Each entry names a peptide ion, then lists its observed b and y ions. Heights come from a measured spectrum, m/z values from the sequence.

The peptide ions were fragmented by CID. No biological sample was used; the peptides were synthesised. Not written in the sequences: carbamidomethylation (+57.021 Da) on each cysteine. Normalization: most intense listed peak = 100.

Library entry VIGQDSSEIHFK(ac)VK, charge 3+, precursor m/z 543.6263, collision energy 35
213.160/6.0 b2,515.290/1.0 y8++,558.806/2.0 y9++,616.320/5.0 y10++,680.349/2.0 y11++
700.414/3.0 y5,708.859/100.0 y12++,765.402/7.0 y13++

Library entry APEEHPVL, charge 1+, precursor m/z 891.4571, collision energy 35
328.223/4.0 y3,427.182/3.0 b4,465.282/9.0 y4,564.241/100.0 b5,594.325/13.0 y5
661.294/9.0 b6,723.367/8.0 y6,760.362/82.0 b7,820.420/5.0 y7

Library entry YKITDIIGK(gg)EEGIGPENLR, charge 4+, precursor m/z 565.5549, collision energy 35
201.627/1.0 y3++,288.203/1.0 y2,292.166/1.0 b2,314.674/23.0 y5++,343.185/38.0 y6++
367.708/5.0 b6++,399.727/2.0 y7++,402.246/6.0 y3,424.250/22.0 b7++,428.238/2.0 y8++
452.761/3.0 b8++,471.576/5.0 y12+++,487.924/2.0 b12+++,492.759/3.0 y9++,506.297/2.0 b4
509.270/22.0 y13+++,525.619/6.0 b13+++,531.289/7.0 y4,544.626/24.0 b14+++,546.965/30.0 y14+++
557.280/3.0 y10++,573.830/2.0 b9++,619.991/2.0 b16+++,621.324/5.0 b5,628.341/25.0 y5
638.351/2.0 b10++,656.685/2.0 y17+++,678.349/10.0 y11++,685.363/19.0 y6,695.700/2.0 b18+++
699.383/1.0 y18+++,702.872/4.0 b11++,706.860/100.0 y12++,731.383/26.0 b12++,734.408/30.0 b6
763.402/13.0 y13++,787.925/23.0 b13++,798.447/1.0 y7,816.436/12.0 b14++,819.944/2.0 y14++
847.492/5.0 b7,855.468/1.0 y8,984.511/1.0 y9

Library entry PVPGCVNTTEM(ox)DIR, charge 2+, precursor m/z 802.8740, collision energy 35
288.203/4.0 y2,704.813/100.0 y12++,754.348/2.0 y13++,780.356/2.0 y6,881.403/1.0 y7
995.446/2.0 y8,1094.515/3.0 y9,1317.545/2.0 b12,1408.620/3.0 y12

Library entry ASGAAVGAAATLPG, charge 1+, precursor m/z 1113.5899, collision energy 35
656.336/1.8 b9,727.373/3.5 b10,828.421/7.0 b11,941.505/100.0 b12

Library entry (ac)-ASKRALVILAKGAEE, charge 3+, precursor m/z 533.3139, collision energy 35
201.087/2.0 b2,277.103/2.0 y2,278.664/1.0 b5++,335.206/8.0 b6++,348.140/1.0 y3
359.193/7.0 y7++,384.740/40.0 b7++,405.162/4.0 y4,415.735/8.0 y8++,441.282/56.0 b8++
485.283/6.0 b4,497.824/28.0 b9++,521.811/6.0 y10++,556.320/11.0 b5,557.329/3.0 y11++
597.390/9.0 b11++,604.294/100.0 y6,625.901/7.0 b12++,635.380/5.0 y12++,661.419/22.0 b13++
669.404/22.0 b6,699.427/8.0 y13++,717.378/98.0 y7,725.941/78.0 b14++,742.943/9.0 y14++
768.473/43.0 b7,830.462/42.0 y8,881.557/19.0 b8,929.530/6.0 y9,994.641/4.0 b9
1065.678/3.0 b10

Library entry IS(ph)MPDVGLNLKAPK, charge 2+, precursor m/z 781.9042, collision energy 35
244.166/13.0 y2,281.090/3.0 b2,315.203/13.0 y3,392.258/2.0 y7++,412.130/3.0 b3
443.298/13.0 y4,470.303/5.0 y9++,509.183/13.0 b4,527.816/10.0 y10++,556.382/4.0 y5
576.343/36.0 y11++,624.210/22.0 b5,641.863/92.0 y12++,660.325/10.0 b12++,670.425/33.0 y6
708.851/8.0 b13++,723.278/43.0 b6,725.362/100.0 y13++,840.530/41.0 y8,893.384/3.0 b8
939.599/54.0 y9,1007.427/5.0 b9,1054.625/26.0 y10,1120.511/9.0 b10,1151.678/36.0 y11
1248.606/13.0 b11,1282.719/2.0 y12,1319.643/17.0 b12,1416.696/6.0 b13

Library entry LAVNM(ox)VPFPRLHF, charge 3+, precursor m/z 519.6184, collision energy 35
166.086/2.0 y1,185.128/6.0 b2,284.197/2.0 b3,457.256/6.0 y7++,506.790/6.0 y8++
580.308/5.0 y9++,627.855/2.0 b11++,637.329/34.0 y10++,644.344/1.0 b6,669.383/2.0 y5
686.863/100.0 y11++,696.384/6.0 b12++,722.382/21.0 y12++,913.504/5.0 y7

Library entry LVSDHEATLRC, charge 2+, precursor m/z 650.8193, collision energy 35
213.160/5.0 b2,335.150/10.0 y2,341.164/2.0 b6++,375.184/2.0 y6++,415.219/6.0 b4
443.714/41.0 y7++,448.234/11.0 y3,483.748/27.0 b9++,501.227/22.0 y8++,544.743/100.0 y9++
549.281/16.0 y4,552.278/17.0 b5,561.799/37.0 b10++,594.277/32.0 y10++,620.318/47.0 y5
681.320/11.0 b6,749.361/32.0 y6,752.357/10.0 b7,853.405/7.0 b8,886.420/24.0 y7
966.489/5.0 b9,1001.447/8.0 y8,1088.479/36.0 y9,1122.590/2.0 b10

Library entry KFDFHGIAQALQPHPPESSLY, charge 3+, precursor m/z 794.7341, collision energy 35
295.165/3.0 y2,382.197/7.0 y3,391.198/2.0 b3,423.219/2.0 b7++,458.737/3.0 b8++
469.229/2.0 y4,513.748/7.0 y9++,522.767/9.0 b9++,538.266/2.0 b4,558.285/28.0 b10++
577.777/5.0 y10++,614.827/41.0 b11++,634.320/3.0 y11++,669.838/10.0 y12++,675.325/5.0 b5
678.857/95.0 b12++,695.325/8.0 y6,727.383/5.0 b13++,732.346/5.0 b6,733.867/4.0 y13++
769.386/4.0 y14++,844.439/1.0 b15++,845.430/8.0 b7,854.439/2.0 y16++,916.468/5.0 b8
922.968/1.0 y17++,929.436/3.0 y8,957.487/12.0 b17++,996.502/6.0 y18++,1001.003/4.0 b18++
1026.489/48.0 y9,1044.526/48.0 b9,1054.016/2.0 y19++,1101.061/100.0 b20++,1115.563/3.0 b10
1127.550/9.0 y20++,1154.548/9.0 y10,1228.647/4.0 b11,1267.632/3.0 y11,1338.669/3.0 y12
1356.706/2.0 b12

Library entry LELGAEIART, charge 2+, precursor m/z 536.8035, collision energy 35
243.134/30.0 b2,276.167/8.0 y2,347.204/14.0 y3,356.218/11.0 b3,413.239/5.0 b4
415.740/24.0 y8++,460.288/15.0 y4,477.274/100.0 b9++,480.261/4.0 y9++,484.277/13.0 b5
589.330/17.0 y5,613.319/8.0 b6,660.367/8.0 y6,717.389/41.0 y7,726.403/9.0 b7
797.440/7.0 b8,830.473/66.0 y8,953.541/8.0 b9,959.516/2.0 y9